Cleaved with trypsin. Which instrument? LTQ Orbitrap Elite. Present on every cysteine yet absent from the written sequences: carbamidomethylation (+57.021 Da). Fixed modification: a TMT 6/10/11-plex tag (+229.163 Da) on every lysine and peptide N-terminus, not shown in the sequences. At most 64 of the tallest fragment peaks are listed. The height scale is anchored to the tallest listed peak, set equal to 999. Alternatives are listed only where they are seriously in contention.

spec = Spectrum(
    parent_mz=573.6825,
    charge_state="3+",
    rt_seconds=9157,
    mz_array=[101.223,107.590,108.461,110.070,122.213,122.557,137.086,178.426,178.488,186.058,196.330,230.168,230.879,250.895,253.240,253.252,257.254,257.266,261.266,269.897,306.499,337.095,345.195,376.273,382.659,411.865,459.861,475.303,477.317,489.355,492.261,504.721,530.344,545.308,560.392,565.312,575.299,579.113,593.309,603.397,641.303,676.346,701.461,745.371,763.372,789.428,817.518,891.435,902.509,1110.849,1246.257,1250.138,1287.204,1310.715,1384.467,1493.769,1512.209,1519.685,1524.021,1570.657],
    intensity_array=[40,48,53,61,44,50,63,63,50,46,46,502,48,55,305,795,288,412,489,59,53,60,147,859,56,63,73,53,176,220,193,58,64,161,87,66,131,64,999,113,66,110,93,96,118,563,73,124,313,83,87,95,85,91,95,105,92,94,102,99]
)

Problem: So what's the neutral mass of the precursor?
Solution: Neutral mass = 3 × (m/z − 1.00728) = 1718.026 Da.

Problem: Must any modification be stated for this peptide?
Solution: None.

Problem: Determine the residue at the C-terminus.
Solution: Lysine, written K.

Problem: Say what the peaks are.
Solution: 376.273 -> y1 +K; 489.355 -> y2 +L; 560.392 -> y3 +A; 345.195 -> b1 +D; 492.261 -> b2 +F; 593.309 -> b3 +T; 789.428 -> b5 +PV; 902.509 -> b6 +L; 575.299 -> b3-H2O; 565.312 -> a3; 230.168 -> tag ion

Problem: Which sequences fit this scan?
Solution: DFTPVLVGTALK [0.99]

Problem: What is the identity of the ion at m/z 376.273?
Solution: m/z 376.273 is y1: the last residue (K), charge 1+.